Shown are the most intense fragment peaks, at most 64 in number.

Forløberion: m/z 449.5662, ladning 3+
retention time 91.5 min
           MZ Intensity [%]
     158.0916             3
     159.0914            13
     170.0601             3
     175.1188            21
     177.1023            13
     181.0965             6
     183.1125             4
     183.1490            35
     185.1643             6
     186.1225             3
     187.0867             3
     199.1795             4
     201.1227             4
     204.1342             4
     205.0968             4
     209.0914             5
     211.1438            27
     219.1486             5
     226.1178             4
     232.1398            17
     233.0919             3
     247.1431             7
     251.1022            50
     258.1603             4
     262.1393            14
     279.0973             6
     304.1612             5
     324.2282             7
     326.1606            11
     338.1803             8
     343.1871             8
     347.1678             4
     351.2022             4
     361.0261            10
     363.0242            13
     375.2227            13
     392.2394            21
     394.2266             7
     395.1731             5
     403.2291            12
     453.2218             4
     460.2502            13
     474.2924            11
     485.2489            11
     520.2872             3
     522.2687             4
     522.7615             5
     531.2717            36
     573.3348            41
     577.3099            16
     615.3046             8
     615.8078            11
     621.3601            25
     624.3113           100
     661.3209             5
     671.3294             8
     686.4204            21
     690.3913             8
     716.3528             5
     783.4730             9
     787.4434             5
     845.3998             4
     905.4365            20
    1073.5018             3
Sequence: VWRPFEEVER
Estimated confidence: high, 99%
Alternatives: none in contention
Modified residues: none; Theoretical neutral mass: 1345.6779 Da; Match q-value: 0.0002; From protein: Small heat shock protein (Class I) (hspC, O67316); Protein's organism: Aquifex aeolicus; Residues the ladder does not order: P4-F5
Interpreted peaks: 175.12 y1, 304.16 y2, 403.23 y3, 661.32 y5, 905.44 y7, 453.22 y7^2+, 531.27 y8^2+, 624.31 y9^2+, 522.27 b8^2+, 158.09 y1-17, 522.76 y8-17^2+, 615.30 y9-18^2+, 258.16 a2, 159.09 immonium W, 615.81 y9-18^2+ isotope

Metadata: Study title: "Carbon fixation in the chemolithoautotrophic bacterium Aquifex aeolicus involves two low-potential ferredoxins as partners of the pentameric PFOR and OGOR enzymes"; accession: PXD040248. Sample from Aquifex aeolicus. The sample: strain: VF5; material: cells; medium: SME mineral medium with thiosulfate under H2/CO2; time: late exponential phase; extract: total protein extract (5% SDS), S-Trap digestion. The sample was digested using trypsin. Spectra were recorded on Q Exactive using HCD fragmentation.